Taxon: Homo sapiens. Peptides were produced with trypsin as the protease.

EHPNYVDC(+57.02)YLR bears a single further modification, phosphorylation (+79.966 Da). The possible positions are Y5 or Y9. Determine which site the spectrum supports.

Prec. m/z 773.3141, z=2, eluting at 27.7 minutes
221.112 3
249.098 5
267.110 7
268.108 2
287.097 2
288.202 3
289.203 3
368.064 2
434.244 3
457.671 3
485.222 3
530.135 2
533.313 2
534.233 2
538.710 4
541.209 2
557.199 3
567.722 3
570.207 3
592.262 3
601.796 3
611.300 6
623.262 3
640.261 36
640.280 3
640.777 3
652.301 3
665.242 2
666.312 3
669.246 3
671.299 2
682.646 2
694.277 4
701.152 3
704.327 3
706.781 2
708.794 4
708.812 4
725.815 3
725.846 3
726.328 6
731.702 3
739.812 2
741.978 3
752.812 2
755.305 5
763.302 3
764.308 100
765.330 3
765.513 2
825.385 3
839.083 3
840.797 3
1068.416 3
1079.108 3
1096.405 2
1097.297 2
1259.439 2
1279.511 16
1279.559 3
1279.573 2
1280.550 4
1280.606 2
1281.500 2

y4 at 611.300, y5 at 726.328 and y6 at 825.385 will fit Y5 but will not fit Y9. Y5 is the site: EHPNY(+79.97)VDC(+57.02)YLR.

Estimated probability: 99%
Annotation:
b2-H2O 249.098
b2 267.110
y2 288.202
y3-NH3 434.244
y4 611.300
y9^2 640.261
y10^2 708.794
y5 726.328
p-H2O^2 764.308
y6 825.385
y7 1068.416
y9 1279.511